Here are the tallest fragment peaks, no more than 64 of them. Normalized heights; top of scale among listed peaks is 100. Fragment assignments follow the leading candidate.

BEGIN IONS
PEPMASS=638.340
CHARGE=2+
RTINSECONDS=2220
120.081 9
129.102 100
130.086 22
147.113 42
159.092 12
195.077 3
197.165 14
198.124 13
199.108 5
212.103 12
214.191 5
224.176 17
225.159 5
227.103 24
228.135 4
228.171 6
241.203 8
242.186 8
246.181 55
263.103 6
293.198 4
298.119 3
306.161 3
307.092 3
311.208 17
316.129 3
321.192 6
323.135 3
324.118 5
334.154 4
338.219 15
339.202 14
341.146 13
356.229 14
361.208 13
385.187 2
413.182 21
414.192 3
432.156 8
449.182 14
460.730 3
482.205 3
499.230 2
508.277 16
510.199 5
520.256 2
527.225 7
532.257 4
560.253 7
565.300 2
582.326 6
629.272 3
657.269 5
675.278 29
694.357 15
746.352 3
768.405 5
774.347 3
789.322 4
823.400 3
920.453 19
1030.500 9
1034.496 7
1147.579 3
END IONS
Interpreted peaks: 147.113 [y1 +K] | 246.181 [y2 +V] | 361.208 [y3 +D] | 508.277 [y4 +F] | 694.357 [y5 +W] | 823.400 [y6 +E] | 920.453 [y7 +P] | 460.730 [y7^2] | 1034.496 [y8 +N] | 1147.579 [y9 +L] | 242.186 [b2 +KL] | 356.229 [b3 +N] | 582.326 [b5 +PE] | 768.405 [b6 +W] | 1030.500 [b8 +FD] | 129.102 [y1-18] | 130.086 [y1-17] | 228.171 [y2-18] | 224.176 [b2-18] | 225.159 [b2-17] | 338.219 [b3-18] | 339.202 [b3-17] | 565.300 [b5-17] | 214.191 [a2] | 199.108 [int PE-28] | 212.103 [int NP] | 227.103 [int PE] | 228.135 [int LN] | 263.103 [int FD] | 298.119 [int EW-18] | 306.161 [int WF-28] | 316.129 [int EW] | 323.135 [int NPE-18] | 334.154 [int WF] | 341.146 [int NPE] | 413.182 [int PEW] | 449.182 [int WFD] | 527.225 [int NPEW] | 560.253 [int PEWF] | 675.278 [int PEWFD] | 774.347 [int PEWFDV] | 120.081 [immonium F] | 159.092 [immonium W]
Ranked matches:
1) KLNPEWFDVK (confidence 99%)
PTMs: none
Chemical formula: C61H90N14O16
Explained intensity: 83%
Bonds covered: 9 of 9
Observed mass: 1274.665 Da
Residues whose order the peaks leave open: none

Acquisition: Sample details: run type: standard. Fragmented by HCD. No biological sample was used; the peptides were synthesised.